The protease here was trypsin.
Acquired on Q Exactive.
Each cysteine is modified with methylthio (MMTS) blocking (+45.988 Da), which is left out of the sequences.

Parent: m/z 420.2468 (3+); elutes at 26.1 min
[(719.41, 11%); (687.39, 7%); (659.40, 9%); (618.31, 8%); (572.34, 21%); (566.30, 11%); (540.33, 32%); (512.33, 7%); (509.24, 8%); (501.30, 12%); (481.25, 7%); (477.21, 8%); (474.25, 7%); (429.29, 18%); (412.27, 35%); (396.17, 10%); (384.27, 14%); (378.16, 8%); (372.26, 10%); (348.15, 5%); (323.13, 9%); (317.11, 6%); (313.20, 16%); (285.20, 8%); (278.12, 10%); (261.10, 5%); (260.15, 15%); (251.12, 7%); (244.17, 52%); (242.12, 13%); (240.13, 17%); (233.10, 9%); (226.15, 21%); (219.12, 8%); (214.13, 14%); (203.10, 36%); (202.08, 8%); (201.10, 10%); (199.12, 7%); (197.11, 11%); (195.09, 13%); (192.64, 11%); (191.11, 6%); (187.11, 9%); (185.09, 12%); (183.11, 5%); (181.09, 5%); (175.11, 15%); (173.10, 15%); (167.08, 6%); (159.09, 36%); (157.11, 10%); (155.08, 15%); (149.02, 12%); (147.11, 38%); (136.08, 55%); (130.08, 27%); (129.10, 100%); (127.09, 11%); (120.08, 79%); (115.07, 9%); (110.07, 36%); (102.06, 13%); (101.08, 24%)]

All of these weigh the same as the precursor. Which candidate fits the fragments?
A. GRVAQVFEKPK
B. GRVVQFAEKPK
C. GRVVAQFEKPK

The peptide is GRVVQFAEKPK (B).

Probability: 99%
Peaks accounted for: F immonium = 120.08 | y1-H2O = 129.10 | b3^2 = 157.11 | b2 = 214.13 | y2 = 244.17 | a3 = 285.20 | b3 = 313.20 | a4 = 384.27 | b4 = 412.27 | y4 = 501.30 | a5 = 512.33 | b5 = 540.33 | y5 = 572.34 | a6 = 659.40 | b6 = 687.39 | y6 = 719.41